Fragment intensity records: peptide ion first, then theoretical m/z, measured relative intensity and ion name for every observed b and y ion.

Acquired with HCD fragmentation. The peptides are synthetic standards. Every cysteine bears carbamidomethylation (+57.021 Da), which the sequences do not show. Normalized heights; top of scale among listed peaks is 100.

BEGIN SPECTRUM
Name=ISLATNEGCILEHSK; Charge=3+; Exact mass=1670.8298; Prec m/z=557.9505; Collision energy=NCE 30
ProductMz	relative abundance	label
147.113	61.2	y1
201.123	100.0	b2
234.145	24.6	y2
371.204	26.7	y3
500.246	31.3	y4
593.780	24.3	y10^2+
613.330	41.6	y5
644.304	50.1	y11^2+
679.822	72.9	y12^2+
726.414	25.8	y6
736.364	68.2	y13^2+
779.880	64.8	y14^2+
886.445	15.7	y7
943.467	44.0	y8
1186.552	15.0	y10
END SPECTRUM

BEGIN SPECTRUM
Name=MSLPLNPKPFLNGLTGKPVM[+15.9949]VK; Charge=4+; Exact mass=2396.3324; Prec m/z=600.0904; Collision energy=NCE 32
ProductMz	relative abundance	label
147.113	4.5	y1
219.080	23.4	b2
246.181	2.8	y2
295.173	2.5	y5^2+
332.164	3.4	b3
387.731	1.7	y7^2+
393.217	1.9	y3
438.255	10.3	y8^2+
494.797	1.0	y9^2+
506.290	2.2	y14^3+
523.307	4.5	y10^2+
542.301	1.1	b5
580.329	3.8	y11^2+
581.339	2.9	y16^3+
589.338	28.0	y5
619.354	10.6	y17^3+
636.871	2.1	y12^2+
657.048	5.6	y18^3+
689.399	100.0	y19^3+
717.433	3.7	y6
727.094	17.9	y20^3+
756.105	18.0	y21^3+
758.931	33.1	y14^2+
774.454	13.2	y7
822.979	2.7	y15^2+
871.505	32.2	y16^2+
875.502	20.0	y8
928.527	11.6	y17^2+
985.069	4.9	y18^2+
988.586	1.4	y9
1033.595	7.8	y19^2+
1045.607	3.3	y10
1159.650	4.3	y11
1516.856	3.5	y14
END SPECTRUM

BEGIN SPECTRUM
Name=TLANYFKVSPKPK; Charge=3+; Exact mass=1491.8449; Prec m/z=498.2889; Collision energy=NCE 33
ProductMz	relative abundance	label
147.113	4.8	y1
215.139	26.8	b2
235.160	0.4	y4^2+
244.166	53.0	y2
278.676	0.8	y5^2+
286.176	1.7	b3
372.261	2.7	y3
392.258	2.3	y7^2+
400.219	0.5	b4
465.792	4.5	y8^2+
469.313	12.3	y4
547.324	9.7	y9^2+
556.345	18.7	y5
563.282	1.5	b5
604.345	15.1	y10^2+
639.864	100.0	y11^2+
655.414	20.2	y6
696.406	16.4	y12^2+
783.509	15.7	y7
930.577	14.3	y8
937.514	0.4	b8
1093.641	4.5	y9
1207.683	0.6	y10
END SPECTRUM

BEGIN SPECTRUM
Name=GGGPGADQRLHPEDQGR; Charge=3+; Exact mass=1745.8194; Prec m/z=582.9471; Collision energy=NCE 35
ProductMz	relative abundance	label
115.050	9.3	b2
172.072	8.8	b3
175.119	22.2	y1
269.124	10.0	b4
351.164	79.2	y6^2+
360.199	38.5	y3
475.226	21.4	y4
523.760	33.2	b11^2+
554.286	11.3	y9^2+
604.269	15.8	y5
618.316	50.3	y10^2+
675.829	26.3	y11^2+
694.321	10.6	b14^2+
701.321	100.0	y6
711.348	23.4	y12^2+
739.858	88.6	y13^2+
788.385	27.7	y14^2+
909.454	10.5	b10
1046.513	15.3	b11
END SPECTRUM

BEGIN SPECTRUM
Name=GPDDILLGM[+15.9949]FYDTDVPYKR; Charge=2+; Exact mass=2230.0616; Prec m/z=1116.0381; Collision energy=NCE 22
ProductMz	relative abundance	label
175.119	19.5	y1
498.219	38.3	b5
563.330	100.0	y4
611.304	34.1	b6
662.398	52.8	y5
724.388	58.0	b7
878.473	55.2	y7
923.974	28.6	y15^2+
981.487	45.9	y16^2+
1075.513	34.7	b10
1303.632	27.7	y10
1353.603	34.1	b12
1507.689	77.5	y12
1569.678	34.1	b14
1620.773	29.5	y13
1668.746	44.3	b15
END SPECTRUM

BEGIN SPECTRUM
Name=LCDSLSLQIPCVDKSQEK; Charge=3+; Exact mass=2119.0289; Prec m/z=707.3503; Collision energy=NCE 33
ProductMz	relative abundance	label
147.113	21.4	y1
246.127	9.7	y4^2+
274.122	17.0	b2
276.155	3.4	y2
310.174	5.3	y5^2+
389.149	5.5	b3
476.181	9.1	b4
491.246	9.1	y4
497.237	6.7	y8^2+
545.763	23.9	y9^2+
602.306	8.5	y10^2+
619.341	11.9	y5
676.297	5.4	b6
734.368	9.0	y6
766.393	7.8	y13^2+
833.436	14.6	y7
917.440	7.6	b8
923.964	4.6	y16^2+
993.467	8.3	y8
1030.524	3.3	b9
1090.520	100.0	y9
1203.604	11.0	y10
1331.662	3.6	y11
END SPECTRUM

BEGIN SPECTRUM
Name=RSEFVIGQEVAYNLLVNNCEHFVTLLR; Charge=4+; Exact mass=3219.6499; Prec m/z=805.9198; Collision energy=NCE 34
ProductMz	relative abundance	label
175.119	48.2	y1
288.203	14.0	y2
310.164	3.0	b5^2+
366.706	10.1	b6^2+
373.183	8.4	b3
392.206	5.1	y9^3+
395.216	11.9	b7^2+
401.287	14.7	y3
443.269	5.5	y7^2+
459.246	16.8	b8^2+
502.335	32.7	y4
520.251	18.8	b4
523.767	58.9	b9^2+
573.301	16.1	b10^2+
587.805	7.6	y9^2+
601.403	24.8	y5
608.820	6.2	b11^2+
619.320	100.0	b5
644.827	16.0	y10^2+
701.848	51.8	y11^2+
732.404	94.7	b6
747.373	3.7	b13^2+
751.383	67.9	y12^2+
789.425	31.5	b7
803.915	16.6	b14^2+
807.925	60.0	y13^2+
864.467	20.4	y14^2+
885.531	24.6	y7
917.484	37.3	b8
921.488	21.2	y15^2+
1003.020	18.2	y16^2+
1014.573	13.3	y8
1038.538	13.1	y17^2+
1046.526	76.8	b9
1145.595	17.4	b10
1152.594	4.9	y19^2+
1174.604	12.3	y9
1216.623	29.7	y20^2+
1216.632	29.7	b11
1288.647	13.4	y10
1402.690	34.9	y11
1493.738	4.5	b13
1501.758	21.2	y12
1614.842	6.8	y13
END SPECTRUM

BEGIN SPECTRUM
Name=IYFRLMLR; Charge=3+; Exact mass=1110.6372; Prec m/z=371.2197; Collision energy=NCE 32
ProductMz	relative abundance	label
175.119	71.4	y1
288.203	8.1	y2
418.252	54.1	y6^2+
419.243	16.1	y3
499.784	100.0	y7^2+
532.328	27.8	y4
824.449	6.3	b6
END SPECTRUM

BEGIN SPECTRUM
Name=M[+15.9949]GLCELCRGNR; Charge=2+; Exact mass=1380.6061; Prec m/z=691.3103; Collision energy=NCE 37
ProductMz	relative abundance	label
175.119	93.3	y1
205.064	42.6	b2
289.162	9.5	y2
318.148	25.6	b3
346.183	46.0	y3
388.203	43.7	y6^2+
452.725	12.2	y7^2+
532.740	7.9	y8^2+
589.282	10.9	y9^2+
617.793	100.0	y10^2+
662.315	10.7	y5
END SPECTRUM